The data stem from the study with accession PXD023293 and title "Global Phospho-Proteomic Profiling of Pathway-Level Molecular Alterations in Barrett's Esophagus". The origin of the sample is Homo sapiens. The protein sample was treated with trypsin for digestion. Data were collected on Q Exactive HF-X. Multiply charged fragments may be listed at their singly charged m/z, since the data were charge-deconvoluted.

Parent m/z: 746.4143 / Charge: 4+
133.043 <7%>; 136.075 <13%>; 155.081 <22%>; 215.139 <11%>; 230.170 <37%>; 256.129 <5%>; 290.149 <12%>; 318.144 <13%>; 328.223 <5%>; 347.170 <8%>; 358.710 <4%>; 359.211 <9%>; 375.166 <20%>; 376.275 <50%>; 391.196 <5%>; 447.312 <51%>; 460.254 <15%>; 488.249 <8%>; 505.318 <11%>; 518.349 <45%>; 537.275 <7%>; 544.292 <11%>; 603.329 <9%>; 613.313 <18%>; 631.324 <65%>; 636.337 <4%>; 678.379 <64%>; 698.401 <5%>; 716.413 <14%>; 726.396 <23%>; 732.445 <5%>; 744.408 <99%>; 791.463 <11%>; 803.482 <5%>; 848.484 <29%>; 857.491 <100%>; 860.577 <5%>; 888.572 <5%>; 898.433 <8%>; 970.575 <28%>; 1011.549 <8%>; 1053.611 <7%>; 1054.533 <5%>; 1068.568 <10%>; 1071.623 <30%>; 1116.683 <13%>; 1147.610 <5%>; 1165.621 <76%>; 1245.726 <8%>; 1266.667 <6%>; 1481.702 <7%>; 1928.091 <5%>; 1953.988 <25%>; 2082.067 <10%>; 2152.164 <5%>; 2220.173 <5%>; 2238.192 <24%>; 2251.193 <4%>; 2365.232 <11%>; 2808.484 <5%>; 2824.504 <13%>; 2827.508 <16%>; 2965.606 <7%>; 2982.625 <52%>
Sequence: (+229.16)-C(+57.02)FVFDRPTNDK(+229.16)DLLANIEK(+229.16) (confident, 99%)
Molecular formula: C125[13C]12H219N30[15N]3O38S
Precursor error: +0.9 ppm
Matched intensity: 27%
Bonds covered: 10 of 18
Ion assignments: y11-NH3++ at 857.491, parent+ at 2982.625, y1+ at 376.275, cleaved tag at 230.170, b12+ at 1953.988, y2+ at 505.318, b16+ at 2365.232, b5+ at 898.433, imm. C(cam) at 133.043, b10+ at 1481.702, y5+ at 803.482, y4+ at 732.445, b6+ at 1054.533, b15+ at 2251.193, b3+ at 636.337